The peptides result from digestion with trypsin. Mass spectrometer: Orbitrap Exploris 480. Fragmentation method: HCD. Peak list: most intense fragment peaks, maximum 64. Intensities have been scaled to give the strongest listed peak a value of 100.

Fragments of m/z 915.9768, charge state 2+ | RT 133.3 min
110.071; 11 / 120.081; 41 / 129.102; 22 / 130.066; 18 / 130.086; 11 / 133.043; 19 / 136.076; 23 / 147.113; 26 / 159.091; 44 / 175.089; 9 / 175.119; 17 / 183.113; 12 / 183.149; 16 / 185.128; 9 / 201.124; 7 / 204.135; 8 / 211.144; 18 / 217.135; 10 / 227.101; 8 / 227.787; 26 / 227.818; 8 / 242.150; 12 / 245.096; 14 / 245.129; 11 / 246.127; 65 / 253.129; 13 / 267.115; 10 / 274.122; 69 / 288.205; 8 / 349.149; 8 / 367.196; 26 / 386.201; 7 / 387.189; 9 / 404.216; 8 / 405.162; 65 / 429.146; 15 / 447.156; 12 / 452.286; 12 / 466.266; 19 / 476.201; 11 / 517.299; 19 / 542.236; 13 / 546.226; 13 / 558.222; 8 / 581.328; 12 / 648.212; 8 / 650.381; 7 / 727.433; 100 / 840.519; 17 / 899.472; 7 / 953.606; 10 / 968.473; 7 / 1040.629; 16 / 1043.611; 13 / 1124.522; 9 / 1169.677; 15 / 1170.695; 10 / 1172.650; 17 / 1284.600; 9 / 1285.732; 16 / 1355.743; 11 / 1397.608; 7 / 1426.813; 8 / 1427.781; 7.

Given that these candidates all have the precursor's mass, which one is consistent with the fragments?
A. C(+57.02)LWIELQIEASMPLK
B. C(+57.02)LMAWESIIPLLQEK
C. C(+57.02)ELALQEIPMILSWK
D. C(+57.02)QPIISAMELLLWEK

Pick B, C(+57.02)LMAWESIIPLLQEK. b and y ion matches: 2 for A, 12 for B, 1 for C and 1 for D.

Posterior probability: 99%
Fragment annotation: {"147.113": "y1", "404.216": "y3", "517.299": "y4", "727.433": "y6", "840.519": "y7", "953.606": "y8", "1040.629": "y9", "1169.677": "y10", "1355.743": "y11", "274.122": "b2", "405.162": "b3", "476.201": "b4", "129.102": "y1-H2O", "130.086": "y1-NH3", "386.201": "y3-H2O", "387.189": "y3-NH3", "133.043": "a1", "246.127": "a2", "183.113": "int SI-H2O", "183.149": "int IP-CO", "201.124": "int SI", "211.144": "int IP", "242.150": "int LQ", "452.286": "int PLLQ", "581.328": "int PLLQE", "159.091": "imm W"}